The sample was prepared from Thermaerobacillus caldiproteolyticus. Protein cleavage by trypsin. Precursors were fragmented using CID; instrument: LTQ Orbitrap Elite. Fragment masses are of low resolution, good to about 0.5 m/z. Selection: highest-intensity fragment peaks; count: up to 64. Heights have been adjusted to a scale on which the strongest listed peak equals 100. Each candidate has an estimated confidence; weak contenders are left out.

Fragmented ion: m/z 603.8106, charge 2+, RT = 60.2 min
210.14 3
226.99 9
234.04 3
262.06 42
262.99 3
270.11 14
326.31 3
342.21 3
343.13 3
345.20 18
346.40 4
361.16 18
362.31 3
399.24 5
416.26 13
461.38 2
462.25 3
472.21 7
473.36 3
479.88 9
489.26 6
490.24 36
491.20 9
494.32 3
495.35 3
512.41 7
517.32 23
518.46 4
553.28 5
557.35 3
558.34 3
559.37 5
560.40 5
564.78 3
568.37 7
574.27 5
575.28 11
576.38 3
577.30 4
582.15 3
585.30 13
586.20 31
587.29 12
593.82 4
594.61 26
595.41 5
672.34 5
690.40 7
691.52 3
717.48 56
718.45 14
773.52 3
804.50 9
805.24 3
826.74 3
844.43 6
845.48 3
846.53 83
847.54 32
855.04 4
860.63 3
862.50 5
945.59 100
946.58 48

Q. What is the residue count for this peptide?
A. It has 11 residues.

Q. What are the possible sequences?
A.
1) TC(cam)VEISTAGLR (99%)

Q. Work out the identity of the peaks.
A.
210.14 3 n/a
226.99 9 n/a
234.04 3 a2+
262.06 42 b2+
262.99 3 n/a
270.11 14 n/a
326.31 3 n/a
342.21 3 n/a
343.13 3 b3-H2O+
345.20 18 y3+
346.40 4 n/a
361.16 18 b3+
362.31 3 b3+ M+1
399.24 5 y4-NH3+
416.26 13 y4+
461.38 2 n/a
462.25 3 a4+
472.21 7 b4-H2O+
473.36 3 n/a
479.88 9 n/a
489.26 6 n/a
490.24 36 b4+
491.20 9 b4+ M+1
494.32 3 n/a
495.35 3 n/a
512.41 7 n/a
517.32 23 y5+
518.46 4 y5+ M+1
553.28 5 y10++
557.35 3 n/a
558.34 3 n/a
559.37 5 n/a
560.40 5 n/a
564.78 3 n/a
568.37 7 n/a
574.27 5 n/a
575.28 11 a5+
576.38 3 n/a
577.30 4 n/a
582.15 3 n/a
585.30 13 b5-H2O+
586.20 31 n/a
587.29 12 n/a
593.82 4 n/a
594.61 26 precursor-H2O++
595.41 5 n/a
672.34 5 b6-H2O+
690.40 7 b6+
691.52 3 b6+ M+1
717.48 56 y7+
718.45 14 y7+ M+1
773.52 3 n/a
804.50 9 n/a
805.24 3 n/a
826.74 3 n/a
844.43 6 b8-H2O+
845.48 3 b8-H2O+ M+1
846.53 83 y8+
847.54 32 y8+ M+1
855.04 4 n/a
860.63 3 n/a
862.50 5 b8+
945.59 100 y9+
946.58 48 y9+ M+1

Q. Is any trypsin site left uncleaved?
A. Missed cleavages: none.

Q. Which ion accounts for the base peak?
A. The peak at m/z 945.59 is assigned to y9+, which represents the last 9 residues (VEISTAGLR), charge 1+.

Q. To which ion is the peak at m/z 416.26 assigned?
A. m/z 416.26 is y4+: the last 4 residues (AGLR), charge 1+.

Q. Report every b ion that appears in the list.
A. b2, b3, b4, b6 and b8.